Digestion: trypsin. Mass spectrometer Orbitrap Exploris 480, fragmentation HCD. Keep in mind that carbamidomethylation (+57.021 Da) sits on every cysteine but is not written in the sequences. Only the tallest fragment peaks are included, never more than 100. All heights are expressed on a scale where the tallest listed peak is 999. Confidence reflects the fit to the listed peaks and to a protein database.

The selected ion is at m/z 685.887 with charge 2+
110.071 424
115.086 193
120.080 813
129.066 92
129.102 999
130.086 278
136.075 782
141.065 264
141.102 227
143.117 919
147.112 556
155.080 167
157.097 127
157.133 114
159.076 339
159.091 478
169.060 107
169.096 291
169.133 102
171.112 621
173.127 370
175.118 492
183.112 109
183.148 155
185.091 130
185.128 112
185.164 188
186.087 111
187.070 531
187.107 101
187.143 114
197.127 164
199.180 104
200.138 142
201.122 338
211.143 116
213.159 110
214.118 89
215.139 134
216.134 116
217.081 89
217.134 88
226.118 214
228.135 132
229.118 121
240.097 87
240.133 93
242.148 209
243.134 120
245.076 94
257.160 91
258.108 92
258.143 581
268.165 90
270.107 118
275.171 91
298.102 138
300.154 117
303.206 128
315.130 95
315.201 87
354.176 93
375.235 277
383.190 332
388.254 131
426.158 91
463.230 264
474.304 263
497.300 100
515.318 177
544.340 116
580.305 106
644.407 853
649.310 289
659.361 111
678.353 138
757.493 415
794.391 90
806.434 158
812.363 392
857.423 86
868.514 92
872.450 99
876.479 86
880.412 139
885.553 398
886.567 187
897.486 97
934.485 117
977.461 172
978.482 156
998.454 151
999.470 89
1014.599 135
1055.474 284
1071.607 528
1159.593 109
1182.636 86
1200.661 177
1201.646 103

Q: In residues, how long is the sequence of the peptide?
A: The peptide has 13 residues.

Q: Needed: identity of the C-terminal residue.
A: R, arginine.

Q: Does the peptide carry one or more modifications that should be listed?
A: None to report.

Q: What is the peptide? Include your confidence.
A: GLEGEQLGIVSLR
Match probability: 99%

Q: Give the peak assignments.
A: a(2) = 143.117, y(6) = 644.407, b(2) = 171.112, y(10) = 1071.607, y(1) = 175.118, y(7) = 757.493, y(8) = 885.553, y(3) = 375.235, y(4) = 474.304, y(11) = 1200.661, y(9) = 1014.599, b(3) = 300.154, int(GEQ) = 315.130, y(8)-NH3 = 868.514, y(11)-H2O = 1182.636

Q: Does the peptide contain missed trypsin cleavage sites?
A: No, none.

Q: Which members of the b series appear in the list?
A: b2 and b3.

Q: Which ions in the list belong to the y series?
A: y1, y3, y4, y6, y7, y8, y9, y10 and y11.

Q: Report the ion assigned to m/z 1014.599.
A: m/z 1014.599 = y(9); the last 9 residues (EQLGIVSLR), charge 1+.